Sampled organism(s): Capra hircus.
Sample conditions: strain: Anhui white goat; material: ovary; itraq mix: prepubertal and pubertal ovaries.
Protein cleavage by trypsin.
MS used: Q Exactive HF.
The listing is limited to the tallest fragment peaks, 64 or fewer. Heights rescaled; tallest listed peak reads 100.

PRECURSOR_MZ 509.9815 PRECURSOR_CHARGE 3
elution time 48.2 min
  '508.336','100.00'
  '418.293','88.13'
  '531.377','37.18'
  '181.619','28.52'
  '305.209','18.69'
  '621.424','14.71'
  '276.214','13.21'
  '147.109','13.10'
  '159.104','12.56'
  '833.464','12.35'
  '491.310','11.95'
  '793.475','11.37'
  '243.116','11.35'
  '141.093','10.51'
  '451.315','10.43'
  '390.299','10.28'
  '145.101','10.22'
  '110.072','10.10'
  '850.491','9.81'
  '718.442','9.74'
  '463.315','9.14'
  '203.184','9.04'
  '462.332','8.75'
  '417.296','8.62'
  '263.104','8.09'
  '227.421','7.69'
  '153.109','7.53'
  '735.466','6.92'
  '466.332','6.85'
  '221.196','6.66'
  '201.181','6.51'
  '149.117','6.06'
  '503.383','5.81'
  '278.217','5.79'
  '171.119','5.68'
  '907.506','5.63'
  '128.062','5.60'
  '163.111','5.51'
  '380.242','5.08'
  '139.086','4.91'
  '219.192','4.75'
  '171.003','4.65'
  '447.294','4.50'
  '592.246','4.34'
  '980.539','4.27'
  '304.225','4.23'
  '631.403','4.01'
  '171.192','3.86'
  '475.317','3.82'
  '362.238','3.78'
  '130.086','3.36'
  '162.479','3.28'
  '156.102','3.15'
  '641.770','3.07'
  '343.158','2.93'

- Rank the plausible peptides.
  [iTRAQ8plex]-ILFDNAVK[iTRAQ8plex]
Est. probability: 98%
Alternatives: none

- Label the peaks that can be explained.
  m/z 305.209: cleaved tag
m/z 390.299: a1
m/z 418.293: b1
m/z 451.315: y1
m/z 503.383: a2
m/z 531.377: b2
m/z 621.424: y3
m/z 718.442: y4-NH3
m/z 735.466: y4
m/z 793.475: b4
m/z 833.464: y5-NH3
m/z 850.491: y5
m/z 907.506: b5
m/z 980.539: y6-NH3

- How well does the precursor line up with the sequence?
  From the calculated m/z, 509.9833, an error of -3.6 ppm follows.

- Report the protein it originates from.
  Asparagine synthetase [glutamine-hydrolyzing] (A0A8C2NEJ3), residues 246 to 253 (other genes whose proteins hold it: 2).

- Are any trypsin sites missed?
  Zero.